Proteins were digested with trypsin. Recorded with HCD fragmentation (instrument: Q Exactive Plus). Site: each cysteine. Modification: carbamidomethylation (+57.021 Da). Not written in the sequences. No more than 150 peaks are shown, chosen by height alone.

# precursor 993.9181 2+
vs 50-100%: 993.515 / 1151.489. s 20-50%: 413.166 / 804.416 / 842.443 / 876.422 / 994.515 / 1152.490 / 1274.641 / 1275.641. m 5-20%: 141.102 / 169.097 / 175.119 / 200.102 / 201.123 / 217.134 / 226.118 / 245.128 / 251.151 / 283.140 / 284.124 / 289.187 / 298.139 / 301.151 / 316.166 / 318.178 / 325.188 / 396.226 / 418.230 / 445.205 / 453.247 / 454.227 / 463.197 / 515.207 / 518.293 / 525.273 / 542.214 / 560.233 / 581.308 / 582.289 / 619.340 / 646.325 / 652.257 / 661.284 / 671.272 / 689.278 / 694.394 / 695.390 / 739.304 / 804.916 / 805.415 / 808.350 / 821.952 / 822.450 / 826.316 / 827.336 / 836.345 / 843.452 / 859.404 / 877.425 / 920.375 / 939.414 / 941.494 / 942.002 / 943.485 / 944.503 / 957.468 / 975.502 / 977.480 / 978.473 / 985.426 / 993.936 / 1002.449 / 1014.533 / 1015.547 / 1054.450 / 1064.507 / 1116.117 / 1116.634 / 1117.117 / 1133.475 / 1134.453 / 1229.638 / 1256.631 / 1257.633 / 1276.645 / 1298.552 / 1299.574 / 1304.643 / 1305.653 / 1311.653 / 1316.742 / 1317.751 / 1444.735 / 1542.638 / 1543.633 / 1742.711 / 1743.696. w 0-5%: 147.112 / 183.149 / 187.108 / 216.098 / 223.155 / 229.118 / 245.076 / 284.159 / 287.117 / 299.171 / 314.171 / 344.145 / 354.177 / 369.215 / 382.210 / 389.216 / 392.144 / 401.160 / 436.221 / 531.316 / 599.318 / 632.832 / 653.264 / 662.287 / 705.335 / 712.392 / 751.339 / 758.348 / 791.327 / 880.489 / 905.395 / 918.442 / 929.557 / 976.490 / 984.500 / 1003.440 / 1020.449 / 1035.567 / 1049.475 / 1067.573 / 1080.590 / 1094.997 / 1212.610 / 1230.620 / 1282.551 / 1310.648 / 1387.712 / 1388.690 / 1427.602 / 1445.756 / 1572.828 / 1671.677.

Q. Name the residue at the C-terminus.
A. M, methionine.

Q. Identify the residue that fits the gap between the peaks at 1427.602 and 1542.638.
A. Here the gap is 115.036, a match for aspartate (D) with its residue mass of 115.027.

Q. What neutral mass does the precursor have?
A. Applying (m/z − 1.00728) × 2 yields 1985.822 Da.

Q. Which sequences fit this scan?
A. FPAEDEFPDLSSHNNHM
Certainty: secure, 99%
Lower-ranked matches: none close

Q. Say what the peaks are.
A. a2+ at 217.13, b2+ at 245.13, y2+ at 287.12, int. PAE at 298.14, b3+ at 316.17, int. DEF at 392.14, y3+ at 401.16, int. PAED at 413.17, b4+ at 445.21, y4+ at 515.21, b5-H2O+ at 542.21, b5+ at 560.23, y5+ at 652.26, y5+ isotope at 653.26, a6+ at 661.28, a6+ isotope at 662.29, b6-H2O+ at 671.27, b6+ at 689.28, y6+ at 739.30, a7+ at 808.35, y7+ at 826.32, y14-H2O++ at 827.34, b7+ at 836.35, y16++ at 920.38, y8+ at 939.41, y9+ at 1054.45, y10-H2O+ at 1133.48, y10-NH3+ at 1134.45, y10+ at 1151.49, y10+ isotope at 1152.49, y11+ at 1298.55, y12+ at 1427.60, y13+ at 1542.64, y13+ isotope at 1543.63, y14+ at 1671.68, y15+ at 1742.71

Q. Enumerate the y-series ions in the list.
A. y2, y3, y4, y5, y6, y7, y8, y9, y10, y11, y12, y13, y14, y15 and y16.

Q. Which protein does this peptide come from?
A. Creatine kinase B-type (Ckb, Q04447), residues 14 to 30.

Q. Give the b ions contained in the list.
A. b2, b3, b4, b5, b6 and b7.

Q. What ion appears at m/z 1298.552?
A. mz=1298.552; ion=y11+; description=the last 11 residues (FPDLSSHNNHM), charge 1+